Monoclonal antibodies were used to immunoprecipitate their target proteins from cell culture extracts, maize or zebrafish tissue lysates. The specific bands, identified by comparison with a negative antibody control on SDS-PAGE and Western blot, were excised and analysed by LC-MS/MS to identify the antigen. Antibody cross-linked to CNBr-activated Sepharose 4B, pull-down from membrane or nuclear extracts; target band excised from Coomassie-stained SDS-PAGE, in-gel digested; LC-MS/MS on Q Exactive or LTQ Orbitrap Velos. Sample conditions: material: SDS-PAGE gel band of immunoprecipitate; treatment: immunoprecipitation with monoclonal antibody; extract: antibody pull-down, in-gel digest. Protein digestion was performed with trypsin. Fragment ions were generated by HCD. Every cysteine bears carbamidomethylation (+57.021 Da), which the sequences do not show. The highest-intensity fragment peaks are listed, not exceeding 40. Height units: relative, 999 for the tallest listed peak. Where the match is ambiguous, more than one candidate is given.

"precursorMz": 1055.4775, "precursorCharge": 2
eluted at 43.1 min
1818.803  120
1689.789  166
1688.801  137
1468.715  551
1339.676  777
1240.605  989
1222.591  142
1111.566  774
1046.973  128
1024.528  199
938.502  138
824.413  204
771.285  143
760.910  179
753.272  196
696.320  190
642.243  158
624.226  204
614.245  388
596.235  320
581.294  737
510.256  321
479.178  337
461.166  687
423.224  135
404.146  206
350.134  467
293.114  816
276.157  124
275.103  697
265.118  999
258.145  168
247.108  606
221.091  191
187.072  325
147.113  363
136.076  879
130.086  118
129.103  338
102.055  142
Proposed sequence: EYEGYEVESSLKDASFEK
Probability correct: 99%
Mods: none
Calculated mass: 2108.9426 Da
Precursor mass error: -1.0 ppm
Matched intensity: 90%
Bond coverage: 15 of 17
From protein: Melanoma inhibitory activity protein 2 (MIA2, Q96PC5)
Residues: 710-727
Measured neutral mass: 2108.940 Da
Residues whose order the peaks leave open: E1-Y2, S10-L11
Fragment ions:
1818.803  120 [n/a]
1689.789  166 [n/a]
1688.801  137 [y15]
1468.715  551 [y13]
1339.676  777 [y12]
1240.605  989 [y11]
1222.591  142 [y11-H2O]
1111.566  774 [y10]
1046.973  128 [precursor-NH3^2]
1024.528  199 [y9]
938.502  138 [n/a]
824.413  204 [y7]
771.285  143 [b6]
760.910  179 [n/a]
753.272  196 [b6-H2O]
696.320  190 [y6]
642.243  158 [b5]
624.226  204 [b5-H2O]
614.245  388 [a5]
596.235  320 [n/a]
581.294  737 [y5]
510.256  321 [y4]
479.178  337 [b4]
461.166  687 [b4-H2O]
423.224  135 [y3]
404.146  206 [b3-H2O]
350.134  467 [int YEG]
293.114  816 [b2]
276.157  124 [y2]
275.103  697 [b2-H2O]
265.118  999 [a2]
258.145  168 [y2-H2O]
247.108  606 [n/a]
221.091  191 [int GY]
187.072  325 [int EG]
147.113  363 [y1]
136.076  879 [immonium Y]
130.086  118 [y1-NH3]
129.103  338 [y1-H2O]
102.055  142 [a1]